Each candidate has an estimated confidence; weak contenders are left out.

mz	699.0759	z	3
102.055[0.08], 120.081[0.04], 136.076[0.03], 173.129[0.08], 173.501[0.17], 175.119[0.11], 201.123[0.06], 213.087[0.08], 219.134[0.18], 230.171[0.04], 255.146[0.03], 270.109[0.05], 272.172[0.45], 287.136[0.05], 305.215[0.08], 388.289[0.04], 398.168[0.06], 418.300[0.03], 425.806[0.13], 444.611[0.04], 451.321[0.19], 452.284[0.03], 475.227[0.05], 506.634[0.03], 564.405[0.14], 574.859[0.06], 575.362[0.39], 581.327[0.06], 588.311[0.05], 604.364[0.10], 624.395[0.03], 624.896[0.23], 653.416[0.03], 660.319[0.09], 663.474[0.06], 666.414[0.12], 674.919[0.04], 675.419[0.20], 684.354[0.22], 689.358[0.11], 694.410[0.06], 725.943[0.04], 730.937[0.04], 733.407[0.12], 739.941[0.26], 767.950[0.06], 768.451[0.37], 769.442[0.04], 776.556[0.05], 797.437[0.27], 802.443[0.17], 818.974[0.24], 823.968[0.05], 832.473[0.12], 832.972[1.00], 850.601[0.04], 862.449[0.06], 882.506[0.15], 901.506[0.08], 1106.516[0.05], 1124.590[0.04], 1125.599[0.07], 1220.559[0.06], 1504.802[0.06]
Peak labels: 102.055 = Imm-E, 201.123 = y2-H2O, 219.134 = y2, 305.215 = whole tag, 425.806 = b2(2+), 575.362 = b5(2+), 624.896 = b6(2+), 666.414 = b7-H2O(2+), 675.419 = b7(2+), 730.937 = b8-H2O(2+), 739.941 = b8(2+), 768.451 = b9(2+), 823.968 = b10-H2O(2+), 832.972 = b10(2+), 850.601 = b2, 882.506 = b11(2+)
Candidate: (+304.21)-K(+304.21)LPSDVTEGEVISL
How sure: confident
PTMs: a TMTpro tag on the N-terminus and a TMTpro tag on K1
Precursor error: -0.5 ppm
Intensity explained: 45%
Bond coverage: 9 of 13
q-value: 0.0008
Source protein: Polypyrimidine tract-binding protein 1 (Ptbp1, P17225)
Measured neutral mass: 2094.206 Da
Cleavage: one end was not made by the enzyme

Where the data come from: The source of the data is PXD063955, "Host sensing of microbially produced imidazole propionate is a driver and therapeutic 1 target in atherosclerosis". Source organism: Mus musculus. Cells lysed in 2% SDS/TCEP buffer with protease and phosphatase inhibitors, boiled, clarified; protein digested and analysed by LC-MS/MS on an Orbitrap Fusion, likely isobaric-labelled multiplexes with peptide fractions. Cleavage enzyme: trypsin. Instrument: Orbitrap Fusion (fragmentation by HCD).